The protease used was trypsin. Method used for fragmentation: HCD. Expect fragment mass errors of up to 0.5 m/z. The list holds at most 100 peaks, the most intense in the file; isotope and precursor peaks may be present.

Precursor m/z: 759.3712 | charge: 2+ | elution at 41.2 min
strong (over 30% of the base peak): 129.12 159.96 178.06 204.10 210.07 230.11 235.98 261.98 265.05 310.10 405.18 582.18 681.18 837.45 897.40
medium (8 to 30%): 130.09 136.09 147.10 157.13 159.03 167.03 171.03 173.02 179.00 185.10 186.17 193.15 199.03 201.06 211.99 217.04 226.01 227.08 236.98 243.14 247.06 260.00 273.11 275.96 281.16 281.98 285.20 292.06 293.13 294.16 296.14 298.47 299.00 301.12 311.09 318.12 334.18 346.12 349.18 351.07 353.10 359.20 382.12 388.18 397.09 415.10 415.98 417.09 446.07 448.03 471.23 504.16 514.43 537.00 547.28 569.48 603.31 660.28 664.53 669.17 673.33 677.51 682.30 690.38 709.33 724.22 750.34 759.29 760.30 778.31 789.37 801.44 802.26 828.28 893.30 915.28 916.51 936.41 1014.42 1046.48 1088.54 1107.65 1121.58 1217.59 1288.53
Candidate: [Carbamidomethyl]-DHSGQVFSVVSNGK (0.80); or D[Carbamidomethyl]HSGQVFSVVSNGK (0.05); or other (0.15)
Localization is not certain.
Peak labels, assuming the first:
129.12 y(1)-H2O
310.10 b(2)
582.18 b(5)
405.18 y(4)
204.10 y(2)
681.18 b(6)
897.40 b(8)-H2O
837.45 y(8)
603.31 y(6)
690.38 y(7)
397.09 b(3)
147.10 y(1)
504.16 y(5)
673.33 y(7)-NH3 or y(13)++
388.18 y(4)-NH3
682.30 b(6) isotope
301.12 y(3)-NH3
318.12 y(3)
750.34 prec-H2O++
292.06 b(2)-H2O
915.28 b(8)
173.02 b(1)
828.28 b(7)
1014.42 b(9)
936.41 y(9)
1121.58 y(11)